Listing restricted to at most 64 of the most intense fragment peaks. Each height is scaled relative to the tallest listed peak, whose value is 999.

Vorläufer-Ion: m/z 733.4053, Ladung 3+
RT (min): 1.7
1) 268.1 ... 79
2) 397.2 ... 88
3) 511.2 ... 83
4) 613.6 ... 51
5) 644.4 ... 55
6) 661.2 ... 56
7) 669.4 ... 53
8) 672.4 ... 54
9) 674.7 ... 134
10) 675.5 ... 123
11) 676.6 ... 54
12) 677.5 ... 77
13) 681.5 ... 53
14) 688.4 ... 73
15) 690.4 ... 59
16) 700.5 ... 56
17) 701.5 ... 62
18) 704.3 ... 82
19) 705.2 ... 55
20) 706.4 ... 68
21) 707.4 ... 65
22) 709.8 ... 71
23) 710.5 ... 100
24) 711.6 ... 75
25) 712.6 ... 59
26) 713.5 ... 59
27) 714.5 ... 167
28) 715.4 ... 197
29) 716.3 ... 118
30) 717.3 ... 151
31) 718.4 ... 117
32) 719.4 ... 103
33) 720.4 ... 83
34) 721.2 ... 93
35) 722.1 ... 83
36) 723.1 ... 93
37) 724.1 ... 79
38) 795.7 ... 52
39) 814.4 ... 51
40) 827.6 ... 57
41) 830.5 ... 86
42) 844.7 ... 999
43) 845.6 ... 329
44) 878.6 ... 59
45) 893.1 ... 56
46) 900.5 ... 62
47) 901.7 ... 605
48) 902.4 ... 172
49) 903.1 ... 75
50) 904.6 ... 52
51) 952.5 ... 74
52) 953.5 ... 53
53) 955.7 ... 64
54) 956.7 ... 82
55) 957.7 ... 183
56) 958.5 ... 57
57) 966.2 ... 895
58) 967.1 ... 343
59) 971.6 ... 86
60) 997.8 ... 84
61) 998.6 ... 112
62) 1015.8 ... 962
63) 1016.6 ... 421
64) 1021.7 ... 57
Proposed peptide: (+26)-AAVENPELGLINNWLLHIR (prob. 0.30)
Neutral mass: 2197.194 Da
Fragment matches: b3 = 268.1, b4 = 397.2, b5 = 511.2, y11^2 = 674.7, b13^2 = 681.5, y14^2 = 844.7, y15^2 = 901.7, y16^2 = 966.2, y17^2 = 1015.8

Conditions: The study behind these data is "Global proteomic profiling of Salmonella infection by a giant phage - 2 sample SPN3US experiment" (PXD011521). Enzymatic digestion was performed using trypsin. Data were collected on LTQ Orbitrap Velos. Low-resolution MS/MS; allow 0.5 m/z on fragment masses.